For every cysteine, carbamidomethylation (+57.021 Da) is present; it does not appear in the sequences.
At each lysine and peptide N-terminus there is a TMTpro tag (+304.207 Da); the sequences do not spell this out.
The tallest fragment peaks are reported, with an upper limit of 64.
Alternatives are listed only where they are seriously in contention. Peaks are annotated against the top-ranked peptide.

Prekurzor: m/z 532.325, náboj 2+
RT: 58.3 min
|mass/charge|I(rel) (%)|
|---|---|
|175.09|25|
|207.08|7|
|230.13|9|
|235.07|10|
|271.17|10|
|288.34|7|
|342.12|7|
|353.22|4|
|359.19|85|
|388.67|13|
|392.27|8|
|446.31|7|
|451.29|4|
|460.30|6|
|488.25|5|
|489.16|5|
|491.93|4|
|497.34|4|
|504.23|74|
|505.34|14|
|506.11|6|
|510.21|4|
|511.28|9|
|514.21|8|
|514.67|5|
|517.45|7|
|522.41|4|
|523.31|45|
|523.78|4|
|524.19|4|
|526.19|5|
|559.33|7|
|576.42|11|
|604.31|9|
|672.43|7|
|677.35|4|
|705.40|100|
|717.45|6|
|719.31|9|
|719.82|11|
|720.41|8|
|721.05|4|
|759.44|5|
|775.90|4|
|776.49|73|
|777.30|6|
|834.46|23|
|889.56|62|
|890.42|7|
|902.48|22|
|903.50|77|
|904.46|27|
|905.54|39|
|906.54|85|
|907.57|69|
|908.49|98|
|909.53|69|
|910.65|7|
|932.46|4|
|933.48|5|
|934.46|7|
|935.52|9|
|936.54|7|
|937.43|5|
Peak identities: y1 175.09 | y2 288.34 | y3 359.19 | y4 488.25 | y5 559.33 | y6 672.43 | b1 392.27 | b2 505.34 | b3 576.42 | b4 705.40 | b5 776.49 | b6 889.56 | y3-NH3 342.12 | y2-NH3 or y5-H2O^2+ 271.17 | p-H2O^2+ 523.31 | b5 isotope 777.30 | b6 isotope 890.42
Best candidate: SLAEALR - 50%; else SLAEAIR - 50%
Precursor neutral mass: 1062.635 Da

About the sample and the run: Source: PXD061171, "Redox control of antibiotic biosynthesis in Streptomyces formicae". In terms of species, the sample is from Streptomyces formicae. The sample: material: whole-cell biomass; medium: SFM agar; time: 5 days growth. Protease: trypsin. Acquisition: CID on Orbitrap Eclipse. Fragment tolerance: 0.5 m/z.